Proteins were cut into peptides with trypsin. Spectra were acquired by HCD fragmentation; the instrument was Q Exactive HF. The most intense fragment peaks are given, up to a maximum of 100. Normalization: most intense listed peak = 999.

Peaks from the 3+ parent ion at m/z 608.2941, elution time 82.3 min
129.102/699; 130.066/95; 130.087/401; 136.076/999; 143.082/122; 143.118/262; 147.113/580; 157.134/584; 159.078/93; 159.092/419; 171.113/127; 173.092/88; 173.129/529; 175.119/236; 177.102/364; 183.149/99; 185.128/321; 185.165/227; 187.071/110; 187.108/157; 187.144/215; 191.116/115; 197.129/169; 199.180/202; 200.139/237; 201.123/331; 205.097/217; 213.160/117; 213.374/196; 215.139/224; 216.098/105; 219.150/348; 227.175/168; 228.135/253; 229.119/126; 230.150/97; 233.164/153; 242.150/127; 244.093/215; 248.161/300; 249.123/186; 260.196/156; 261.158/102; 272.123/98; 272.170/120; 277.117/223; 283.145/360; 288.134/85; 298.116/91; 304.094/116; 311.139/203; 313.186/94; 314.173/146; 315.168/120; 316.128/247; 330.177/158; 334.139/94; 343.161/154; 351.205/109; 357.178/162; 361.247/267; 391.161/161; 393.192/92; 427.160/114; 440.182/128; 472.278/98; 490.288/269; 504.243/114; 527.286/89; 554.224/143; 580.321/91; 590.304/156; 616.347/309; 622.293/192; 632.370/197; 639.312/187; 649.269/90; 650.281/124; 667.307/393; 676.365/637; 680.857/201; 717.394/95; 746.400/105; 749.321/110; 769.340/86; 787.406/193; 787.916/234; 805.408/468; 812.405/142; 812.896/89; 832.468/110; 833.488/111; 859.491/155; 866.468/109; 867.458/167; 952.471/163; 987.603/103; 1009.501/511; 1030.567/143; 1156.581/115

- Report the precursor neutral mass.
  1821.860 Da [(m/z − 1.00728) × 3].

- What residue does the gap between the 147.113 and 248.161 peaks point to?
  That is a gap of 101.048, so it matches threonine (T) (residue mass 101.048).

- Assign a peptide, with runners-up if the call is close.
  1) YFENLFGFEWELTK | almost certain

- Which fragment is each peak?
  m/z 147.113: y1+
m/z 248.161: y2+
m/z 361.247: y3+
m/z 490.288: y4+
m/z 676.365: y5+
m/z 805.408: y6+
m/z 952.471: y7+
m/z 1009.501: y8+
m/z 1156.581: y9+
m/z 311.139: b2+
m/z 440.182: b3+
m/z 554.224: b4+
m/z 667.307: b5+
m/z 129.102: y1-H2O+
m/z 130.087: y1-NH3+
m/z 230.150: y2-H2O+
m/z 472.278: y4-H2O+
m/z 330.177: y5-NH3++
m/z 787.406: y6-H2O+
m/z 650.281: b5-NH3+
m/z 283.145: a2+
m/z 639.312: a5+
m/z 316.128: internal-GFE-H2O
m/z 334.139: internal-GFE
m/z 357.178: internal-ENL
m/z 391.161: internal-FEN
m/z 504.243: internal-FENL
m/z 136.076: Imm-Y
m/z 159.092: Imm-W

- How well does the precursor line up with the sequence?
  The error is -0.5 ppm, given a calculated m/z of 608.2944.